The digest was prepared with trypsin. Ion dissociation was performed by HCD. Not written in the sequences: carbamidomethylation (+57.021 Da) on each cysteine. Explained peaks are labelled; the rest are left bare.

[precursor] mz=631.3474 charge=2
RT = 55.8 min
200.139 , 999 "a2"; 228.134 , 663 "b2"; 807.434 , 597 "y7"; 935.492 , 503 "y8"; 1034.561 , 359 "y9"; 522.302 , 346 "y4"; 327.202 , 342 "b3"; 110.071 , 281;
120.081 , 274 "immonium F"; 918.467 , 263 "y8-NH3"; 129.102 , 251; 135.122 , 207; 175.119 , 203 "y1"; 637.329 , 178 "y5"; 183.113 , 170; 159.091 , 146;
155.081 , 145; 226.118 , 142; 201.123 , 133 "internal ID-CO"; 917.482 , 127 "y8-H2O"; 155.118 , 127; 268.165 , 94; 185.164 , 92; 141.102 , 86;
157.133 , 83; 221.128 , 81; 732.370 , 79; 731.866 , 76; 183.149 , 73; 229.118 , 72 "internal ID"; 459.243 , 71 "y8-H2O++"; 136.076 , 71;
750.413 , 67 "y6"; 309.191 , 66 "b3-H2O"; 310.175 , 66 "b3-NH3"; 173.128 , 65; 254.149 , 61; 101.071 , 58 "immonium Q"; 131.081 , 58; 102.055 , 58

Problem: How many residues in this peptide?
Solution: It contains 11 residues.

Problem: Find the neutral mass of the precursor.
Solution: Take the m/z, subtract 1.00728, multiply what remains by 2, and you get 1260.680 Da.

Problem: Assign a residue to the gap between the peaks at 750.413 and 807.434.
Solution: That is a gap of 57.021, so it matches glycine (G) (residue mass 57.021).

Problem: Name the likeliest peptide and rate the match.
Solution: NLVQGIDSFIR (confidence 0.99)

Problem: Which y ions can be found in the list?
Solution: y1, y4, y5, y6, y7, y8 and y9.

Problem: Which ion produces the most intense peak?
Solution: What appears at m/z 200.139 is a2, namely the first 2 residues (NL), charge 1+, minus CO.

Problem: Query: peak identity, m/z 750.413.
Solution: Ion: y6. m/z: 750.413. Corresponds to the last 6 residues (IDSFIR), charge 1+.